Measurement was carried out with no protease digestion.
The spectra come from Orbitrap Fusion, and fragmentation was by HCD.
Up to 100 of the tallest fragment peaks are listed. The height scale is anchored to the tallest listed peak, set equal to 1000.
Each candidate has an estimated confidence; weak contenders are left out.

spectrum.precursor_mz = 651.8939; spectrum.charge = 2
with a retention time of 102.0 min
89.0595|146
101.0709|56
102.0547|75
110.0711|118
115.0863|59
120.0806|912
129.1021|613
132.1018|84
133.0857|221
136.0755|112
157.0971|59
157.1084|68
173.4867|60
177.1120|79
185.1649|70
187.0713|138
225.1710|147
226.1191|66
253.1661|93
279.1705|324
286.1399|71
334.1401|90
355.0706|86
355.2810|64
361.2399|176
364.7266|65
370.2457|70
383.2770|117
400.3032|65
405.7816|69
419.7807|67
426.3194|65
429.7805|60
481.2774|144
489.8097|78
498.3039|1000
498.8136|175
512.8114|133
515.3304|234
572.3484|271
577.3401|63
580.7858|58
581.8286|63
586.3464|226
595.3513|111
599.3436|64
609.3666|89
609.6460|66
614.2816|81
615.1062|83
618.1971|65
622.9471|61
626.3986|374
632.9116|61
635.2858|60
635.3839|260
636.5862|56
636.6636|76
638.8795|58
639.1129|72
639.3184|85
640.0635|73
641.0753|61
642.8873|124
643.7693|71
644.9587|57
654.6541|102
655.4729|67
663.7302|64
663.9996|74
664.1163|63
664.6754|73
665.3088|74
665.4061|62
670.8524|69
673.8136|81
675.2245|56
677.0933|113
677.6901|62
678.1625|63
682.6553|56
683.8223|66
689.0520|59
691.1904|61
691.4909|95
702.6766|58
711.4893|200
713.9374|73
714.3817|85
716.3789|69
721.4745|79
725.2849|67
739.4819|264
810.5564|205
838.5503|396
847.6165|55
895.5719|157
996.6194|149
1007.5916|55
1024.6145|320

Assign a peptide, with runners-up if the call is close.
  RLLDKLVGEFL | 99%

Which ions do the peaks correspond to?
y1	132.1018
y2	279.1705
b3	383.2770
b4	498.3039
b5	626.3986
b6	739.4819
b6(2+)	370.2457
b7	838.5503
b7(2+)	419.7807
b8	895.5719
b9	1024.6145
b9(2+)	512.8114
b10(2+)	586.3464
b2-17	253.1661
b4-17	481.2774
b5-17	609.3666
b6-18	721.4745
b6-18(2+)	361.2399
b9-17	1007.5916
b10-18(2+)	577.3401
a3	355.2810
a6	711.4893
a7	810.5564
a9	996.6194
prec-18(2+)	642.8873
int VG-28	129.1021
int VG	157.0971
int GE	187.0713
int VGE	286.1399
int GEF	334.1401
E immonium	102.0547
F immonium	120.0806

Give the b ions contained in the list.
b3, b4, b5, b6, b7, b8, b9 and b10.